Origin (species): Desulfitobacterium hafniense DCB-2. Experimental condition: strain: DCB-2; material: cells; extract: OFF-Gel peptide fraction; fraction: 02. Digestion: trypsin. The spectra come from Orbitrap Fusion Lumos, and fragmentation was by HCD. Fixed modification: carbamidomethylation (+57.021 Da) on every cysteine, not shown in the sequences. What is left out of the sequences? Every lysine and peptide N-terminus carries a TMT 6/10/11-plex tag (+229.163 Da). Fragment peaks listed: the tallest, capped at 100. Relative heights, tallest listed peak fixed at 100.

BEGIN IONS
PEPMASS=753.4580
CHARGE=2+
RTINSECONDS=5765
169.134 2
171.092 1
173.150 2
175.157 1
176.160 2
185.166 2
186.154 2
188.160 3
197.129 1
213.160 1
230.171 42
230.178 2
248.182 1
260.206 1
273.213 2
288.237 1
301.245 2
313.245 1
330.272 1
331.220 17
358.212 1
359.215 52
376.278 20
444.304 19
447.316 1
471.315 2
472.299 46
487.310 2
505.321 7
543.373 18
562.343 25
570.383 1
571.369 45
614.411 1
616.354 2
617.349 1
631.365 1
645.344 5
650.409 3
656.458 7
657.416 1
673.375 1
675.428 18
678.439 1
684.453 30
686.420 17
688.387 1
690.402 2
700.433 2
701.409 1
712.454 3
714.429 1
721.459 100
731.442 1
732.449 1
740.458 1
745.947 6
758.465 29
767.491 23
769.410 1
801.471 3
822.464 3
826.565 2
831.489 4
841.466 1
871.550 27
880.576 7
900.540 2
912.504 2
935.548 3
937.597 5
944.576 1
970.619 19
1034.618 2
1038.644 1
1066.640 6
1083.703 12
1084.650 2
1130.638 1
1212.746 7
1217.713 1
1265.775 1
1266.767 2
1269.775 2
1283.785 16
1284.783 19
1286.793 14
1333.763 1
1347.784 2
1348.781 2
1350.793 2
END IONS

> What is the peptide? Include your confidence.
EIVLM(ox)LGEK
Conf.: 99%
Not ruled out: -

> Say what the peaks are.
internal-IV-CO	185.166
internal-IV	213.160
whole tag	230.171
a1	331.220
b1	359.215
y1	376.278
a2	444.304
b2	472.299
y2-H2O	487.310
y2	505.321
a3	543.373
y3	562.343
b3	571.369
a4	656.458
y4-H2O	657.416
y4	675.428
b4	684.453
p-CH4SO^2	721.459
y5-CH4SO	758.465
b5-CH4SO	767.491
y5	822.464
b5	831.489
y6-CH4SO	871.550
b6-CH4SO	880.576
y6	935.548
b7-CH4SO	937.597
b6	944.576
y7-CH4SO	970.619
y7	1034.618
b8-CH4SO	1066.640
y8-CH4SO	1083.703
b8	1130.638

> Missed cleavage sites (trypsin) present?
It has none.

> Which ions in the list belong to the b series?
b1, b2, b3, b4, b5, b6 and b8.